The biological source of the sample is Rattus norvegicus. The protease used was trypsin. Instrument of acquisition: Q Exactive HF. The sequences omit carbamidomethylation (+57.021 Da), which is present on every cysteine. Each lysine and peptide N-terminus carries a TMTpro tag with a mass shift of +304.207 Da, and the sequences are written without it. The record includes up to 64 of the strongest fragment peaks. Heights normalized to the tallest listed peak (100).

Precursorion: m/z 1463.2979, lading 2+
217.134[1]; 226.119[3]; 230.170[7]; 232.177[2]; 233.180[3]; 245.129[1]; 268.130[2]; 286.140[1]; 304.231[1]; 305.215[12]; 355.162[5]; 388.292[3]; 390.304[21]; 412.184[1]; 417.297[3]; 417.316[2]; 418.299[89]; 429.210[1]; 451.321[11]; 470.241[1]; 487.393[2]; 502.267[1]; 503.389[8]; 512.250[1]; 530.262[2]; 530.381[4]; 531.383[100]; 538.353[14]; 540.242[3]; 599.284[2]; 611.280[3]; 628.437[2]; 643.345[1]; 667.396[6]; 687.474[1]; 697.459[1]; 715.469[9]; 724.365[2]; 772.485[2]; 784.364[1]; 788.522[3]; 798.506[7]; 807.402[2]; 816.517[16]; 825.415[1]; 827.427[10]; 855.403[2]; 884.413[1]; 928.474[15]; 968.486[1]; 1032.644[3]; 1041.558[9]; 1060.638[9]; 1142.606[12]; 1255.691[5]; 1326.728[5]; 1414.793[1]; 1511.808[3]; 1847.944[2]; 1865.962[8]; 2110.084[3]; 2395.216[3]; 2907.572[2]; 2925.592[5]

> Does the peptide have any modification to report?
No modifications to list.

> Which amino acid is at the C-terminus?
Lysine, symbol K.

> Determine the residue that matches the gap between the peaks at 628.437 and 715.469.
The gap amounts to 87.032; the matching residue is serine (S) at residue mass 87.032.

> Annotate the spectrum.
217.134	int(PF-CO)
226.119	int(PQ)
245.129	int(PF)
268.130	int(PST-H2O)
286.140	int(PST)
305.215	cleaved tag
355.162	int(PQE)
390.304	a1
412.184	int(PQEG)
418.299	b1
451.321	y1
470.241	int(PFPQ)
503.389	a2
530.262	int(PSTPF)
531.383	b2
538.353	y2
540.242	int(PQEGQ)
599.284	int(PFPQE)
611.280	int(PQEGQA)
628.437	b3
667.396	y3
687.474	a4
697.459	b4-H2O
715.469	b4
788.522	a5
798.506	b5-H2O
816.517	b5
827.427	y4
928.474	y5
1032.644	a7
1041.558	y6
1060.638	b7
1142.606	y7
1255.691	y8
1326.728	y9
1414.793	b10
1511.808	y11
1847.944	y14-H2O
1865.962	y14
2110.084	y16
2395.216	y19
2925.592	precursor

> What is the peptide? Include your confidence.
IIPSTPFPQEGQALTLTCESK
ID confidence: 0.99